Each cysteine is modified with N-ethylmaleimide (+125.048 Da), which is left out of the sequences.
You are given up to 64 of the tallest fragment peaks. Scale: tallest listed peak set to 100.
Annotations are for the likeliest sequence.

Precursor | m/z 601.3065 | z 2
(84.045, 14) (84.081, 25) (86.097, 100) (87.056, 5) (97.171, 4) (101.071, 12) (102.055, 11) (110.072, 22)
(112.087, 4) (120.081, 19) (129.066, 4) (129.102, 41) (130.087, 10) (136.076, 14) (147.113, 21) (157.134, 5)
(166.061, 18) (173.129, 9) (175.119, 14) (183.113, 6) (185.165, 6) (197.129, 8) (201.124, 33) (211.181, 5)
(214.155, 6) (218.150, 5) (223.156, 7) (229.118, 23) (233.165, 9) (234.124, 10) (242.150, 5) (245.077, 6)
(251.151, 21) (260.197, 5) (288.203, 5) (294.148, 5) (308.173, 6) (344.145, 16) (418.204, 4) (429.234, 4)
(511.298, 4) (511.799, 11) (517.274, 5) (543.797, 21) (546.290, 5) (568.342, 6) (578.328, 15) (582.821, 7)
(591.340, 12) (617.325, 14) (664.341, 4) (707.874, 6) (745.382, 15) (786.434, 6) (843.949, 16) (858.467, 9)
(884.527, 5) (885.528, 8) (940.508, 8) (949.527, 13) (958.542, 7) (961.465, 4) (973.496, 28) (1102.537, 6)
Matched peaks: 175.119 y1 +R, 546.290 y4 +ELE, 617.325 y5 +A, 745.382 y6 +Q, 858.467 y7 +I, 973.496 y8 +D, 1102.537 y9 +E, 229.118 b2 +VE, 344.145 b3 +D, 201.124 a2, 84.045 imm. E-H2O, 86.097 imm. L/I, 101.071 imm. Q, 102.055 imm. E, 112.087 imm. R-NH3
Putative peptide: VEDIQAELER
Certainty: 0.99
Other contenders: none close
Elemental formula: C50H84N14O20
Precursor error: -0.2 ppm
Matched intensity: 39%
Measured neutral mass: 1200.598 Da
Residues the ladder does not order: E7-E9

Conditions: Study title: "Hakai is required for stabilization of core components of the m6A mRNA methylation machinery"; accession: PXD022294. Material from Drosophila melanogaster was analysed. Sample details: strain: S2R+; material: cells; genotype: control knockdown (lacZ dsRNA). Enzyme used for proteolysis: trypsin. Data were collected with HCD fragmentation on Q Exactive Plus.